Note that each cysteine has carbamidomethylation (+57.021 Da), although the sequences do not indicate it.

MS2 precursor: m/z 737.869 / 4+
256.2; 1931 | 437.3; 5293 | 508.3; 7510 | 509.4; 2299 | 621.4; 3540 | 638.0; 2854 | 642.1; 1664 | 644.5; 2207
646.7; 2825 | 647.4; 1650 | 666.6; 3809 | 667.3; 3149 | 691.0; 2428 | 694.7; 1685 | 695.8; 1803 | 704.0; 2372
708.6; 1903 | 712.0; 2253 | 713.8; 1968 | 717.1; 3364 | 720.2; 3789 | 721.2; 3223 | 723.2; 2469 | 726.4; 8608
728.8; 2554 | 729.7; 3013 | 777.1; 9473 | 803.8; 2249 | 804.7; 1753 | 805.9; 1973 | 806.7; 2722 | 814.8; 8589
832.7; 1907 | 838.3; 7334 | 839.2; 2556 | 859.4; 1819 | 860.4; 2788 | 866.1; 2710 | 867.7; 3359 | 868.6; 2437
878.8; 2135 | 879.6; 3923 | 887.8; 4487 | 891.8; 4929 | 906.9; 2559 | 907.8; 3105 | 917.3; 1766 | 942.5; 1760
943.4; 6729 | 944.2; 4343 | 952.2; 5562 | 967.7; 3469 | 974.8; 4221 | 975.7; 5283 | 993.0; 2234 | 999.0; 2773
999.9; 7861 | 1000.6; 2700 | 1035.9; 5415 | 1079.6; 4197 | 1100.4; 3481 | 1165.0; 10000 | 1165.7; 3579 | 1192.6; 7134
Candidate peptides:
#1 YIDDRPYNITQHQLQLAEEIAFDR: 0.90
Modifications: none
Chemical formula: C131H198N36O42
Calculated mass: 2947.4464 Da
Matched intensity: 35%
Cleavages seen: 9 of 23
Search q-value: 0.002
Source protein: Purine nucleoside phosphorylase SAV1187 (SAV1187, Q99US8)
Location: 46-69
Organism: Staphylococcus aureus
Interpreted peaks:
437.3: y3
508.3: y4
509.4: y4+i
621.4: y5
667.3: b16^3
717.1: y12^2
814.8: b20^3 or y20^3
838.3: b21^3
879.6: y7 or b14^2
891.8: y22^3
943.4: b15^2
999.9: b16^2
1035.9: b17^2
1100.4: b18^2
1165.0: b19^2

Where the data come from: This sample is of Staphylococcus aureus subsp. aureus str. Newman origin. Experimental condition: strain: Newman; material: cells; medium: chemically defined medium without methionine; treatment: methionine addition after methionine deprivation; dose: 10 mM methionine; time: 60 min after methionine addition; method: Orbitrap Elite, label-free. Enzyme used for proteolysis: trypsin. Tandem mass spectra were obtained by CID. Fragment masses are of low resolution, good to about 0.5 m/z.